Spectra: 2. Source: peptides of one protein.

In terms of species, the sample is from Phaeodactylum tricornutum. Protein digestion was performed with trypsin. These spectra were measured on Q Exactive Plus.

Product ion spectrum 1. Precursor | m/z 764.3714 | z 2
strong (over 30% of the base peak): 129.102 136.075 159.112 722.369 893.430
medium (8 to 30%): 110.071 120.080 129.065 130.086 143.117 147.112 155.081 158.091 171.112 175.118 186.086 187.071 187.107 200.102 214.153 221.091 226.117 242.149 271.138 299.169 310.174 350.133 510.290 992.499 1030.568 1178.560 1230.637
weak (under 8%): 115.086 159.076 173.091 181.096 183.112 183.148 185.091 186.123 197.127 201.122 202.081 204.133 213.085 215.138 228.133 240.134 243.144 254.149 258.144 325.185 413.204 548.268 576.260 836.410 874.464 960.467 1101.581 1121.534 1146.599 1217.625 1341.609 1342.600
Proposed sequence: SVYGEVGNPDSLYK, near certain, 99%
Peak assignments: [(147.112, "y_1+"), (310.174, "y_2+"), (510.290, "y_4+"), (722.369, "y_6+"), (836.410, "y_7+"), (893.430, "y_8+"), (992.499, "y_9+"), (1121.534, "y_10+"), (1178.560, "y_11+"), (1341.609, "y_12+"), (187.107, "b_2+"), (129.102, "y_1-H2O+"), (130.086, "y_1-NH3+"), (159.112, "a_2+"), (159.076, "int. GE-CO"), (183.112, "int. SL-H2O"), (185.091, "int. PD-CO"), (187.071, "int. GE"), (201.122, "int. SL"), (213.085, "int. PD"), (221.091, "int. YG"), (271.138, "int. VGN"), (350.133, "int. YGE"), (413.204, "int. PDSL"), (576.260, "int. PDSLY"), (136.075, "Y immonium")]

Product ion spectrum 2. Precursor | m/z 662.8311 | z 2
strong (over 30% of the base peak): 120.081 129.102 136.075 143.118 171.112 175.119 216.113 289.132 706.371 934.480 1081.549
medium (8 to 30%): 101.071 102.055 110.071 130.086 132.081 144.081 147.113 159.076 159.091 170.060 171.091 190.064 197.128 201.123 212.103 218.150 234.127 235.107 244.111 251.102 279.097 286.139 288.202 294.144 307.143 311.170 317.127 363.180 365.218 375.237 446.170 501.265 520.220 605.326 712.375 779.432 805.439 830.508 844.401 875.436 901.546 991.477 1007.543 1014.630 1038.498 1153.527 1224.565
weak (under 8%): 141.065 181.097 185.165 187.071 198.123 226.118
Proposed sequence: [Carbamidomethyl]-WFEVTTELSR, very likely, 90%
Peak assignments: [(175.119, "y_1+"), (375.237, "y_3+"), (605.326, "y_5+"), (706.371, "y_6+"), (805.439, "y_7+"), (934.480, "y_8+"), (1081.549, "y_9+"), (244.111, "b_1+"), (520.220, "b_3+"), (216.113, "a_1+"), (363.180, "a_2+"), (102.055, "E immonium"), (120.081, "F immonium"), (159.091, "W immonium")]

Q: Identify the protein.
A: Uncharacterized protein (PTTT1_LOCUS10776, A0A8J9S4S7).

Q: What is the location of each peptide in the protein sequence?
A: SVYGEVGNPDSLYK (65-78), WFEVTTELSR (111-120).

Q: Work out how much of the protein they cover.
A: They cover 13% of the protein, 24 of its 182 residues.